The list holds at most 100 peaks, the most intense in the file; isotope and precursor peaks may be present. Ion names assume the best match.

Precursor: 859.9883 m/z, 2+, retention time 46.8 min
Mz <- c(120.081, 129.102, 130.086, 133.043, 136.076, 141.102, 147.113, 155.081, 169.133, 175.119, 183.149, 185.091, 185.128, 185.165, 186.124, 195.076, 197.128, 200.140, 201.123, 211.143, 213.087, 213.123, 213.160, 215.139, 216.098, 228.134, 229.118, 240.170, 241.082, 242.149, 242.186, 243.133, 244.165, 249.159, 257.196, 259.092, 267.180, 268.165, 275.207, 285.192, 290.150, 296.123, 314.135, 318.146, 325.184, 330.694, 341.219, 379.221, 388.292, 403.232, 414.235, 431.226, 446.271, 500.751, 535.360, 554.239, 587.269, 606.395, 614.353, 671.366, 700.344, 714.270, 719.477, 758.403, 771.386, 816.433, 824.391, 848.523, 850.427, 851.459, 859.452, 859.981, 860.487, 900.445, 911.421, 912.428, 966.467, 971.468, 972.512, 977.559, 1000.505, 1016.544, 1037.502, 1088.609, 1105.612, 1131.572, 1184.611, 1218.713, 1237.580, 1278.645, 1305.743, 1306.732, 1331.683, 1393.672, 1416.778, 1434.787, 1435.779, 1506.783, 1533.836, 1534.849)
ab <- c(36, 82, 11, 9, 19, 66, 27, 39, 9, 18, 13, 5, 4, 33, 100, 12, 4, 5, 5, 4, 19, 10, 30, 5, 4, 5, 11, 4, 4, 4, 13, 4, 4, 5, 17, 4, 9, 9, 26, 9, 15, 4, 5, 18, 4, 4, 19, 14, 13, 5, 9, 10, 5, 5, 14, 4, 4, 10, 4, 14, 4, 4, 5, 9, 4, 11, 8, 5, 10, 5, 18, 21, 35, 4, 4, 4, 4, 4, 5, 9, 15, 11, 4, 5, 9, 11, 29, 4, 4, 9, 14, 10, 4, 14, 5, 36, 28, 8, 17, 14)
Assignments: 147.113 y1+, 275.207 y2+, 388.292 y3+, 535.360 y4+, 606.395 y5+, 719.477 y6+, 848.523 y7+, 977.559 y8+, 1105.612 y9+, 1218.713 y10+, 1305.743 y11+, 1434.787 y12+, 1533.836 y13+, 186.124 b1+, 285.192 b2+, 414.235 b3+, 614.353 b5+, 1000.505 b8+, 500.751 b8++, 1184.611 b10+, 1331.683 b11+, 129.102 y1-H2O+, 130.086 y1-NH3+, 1088.609 y9-NH3+, 1416.778 y12-H2O+, 267.180 b2-H2O+, 268.165 b2-NH3+, 257.196 a2+, 851.459 precursor-NH3++, 859.981 precursor++, 120.081 imm F, 860.487 precursor++ iso1, 1435.779 y12+ iso1, 1534.849 y13+ iso1
Candidate peptides:
1. (cam)-KVESLQEEIAFLKK (65%)
2. K(cam)VESLQEEIAFLKK (25%)
The doubt is over which residue is modified.
Species: Homo sapiens

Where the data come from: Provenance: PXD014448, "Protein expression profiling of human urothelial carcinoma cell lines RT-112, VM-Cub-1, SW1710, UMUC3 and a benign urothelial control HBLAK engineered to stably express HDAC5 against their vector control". The sample originates from Homo sapiens. Peptides were generated by digestion with trypsin. Instrument: Q Exactive (fragmentation by HCD).